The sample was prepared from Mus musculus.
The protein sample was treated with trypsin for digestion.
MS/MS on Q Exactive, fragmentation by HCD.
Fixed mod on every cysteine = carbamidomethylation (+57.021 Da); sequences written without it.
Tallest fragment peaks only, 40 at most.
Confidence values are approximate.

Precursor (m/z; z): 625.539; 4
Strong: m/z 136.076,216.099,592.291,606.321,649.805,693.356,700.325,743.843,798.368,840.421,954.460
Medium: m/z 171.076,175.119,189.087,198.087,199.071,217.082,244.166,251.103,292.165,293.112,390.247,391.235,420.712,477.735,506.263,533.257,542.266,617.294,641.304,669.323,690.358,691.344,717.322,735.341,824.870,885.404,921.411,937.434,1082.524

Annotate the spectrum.
136.076 -> immonium Y, 171.076 -> ST-H2O internal, 175.119 -> y1, 189.087 -> ST internal, 198.087 -> SQ-H2O internal, 199.071 -> ES-H2O internal, 216.099 -> SQ internal, 217.082 -> ES internal, 292.165 -> b2, 293.112 -> YE internal, 390.247 -> y3, 391.235 -> b3, 420.712 -> y7++, 477.735 -> y8++, 506.263 -> b4, 533.257 -> y9-NH3++, 592.291 -> y10++, 606.321 -> y5, 649.805 -> y11++, 669.323 -> b5, 693.356 -> y6, 700.325 -> y12++, 735.341 -> y13-NH3++, 743.843 -> y13++, 798.368 -> b6, 840.421 -> y7, 885.404 -> b7, 937.434 -> y8-NH3, 954.460 -> y8, 1082.524 -> y9

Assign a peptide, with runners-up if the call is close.
YKVDYESQSTDTQNFSSESKR - very strong, 99%

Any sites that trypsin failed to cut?
Cleavage did not occur after K2 and K20; the total is 2.

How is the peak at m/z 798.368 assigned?
m/z: 798.368 | Ion: b6 | Description: the first 6 residues (YKVDYE), charge 1+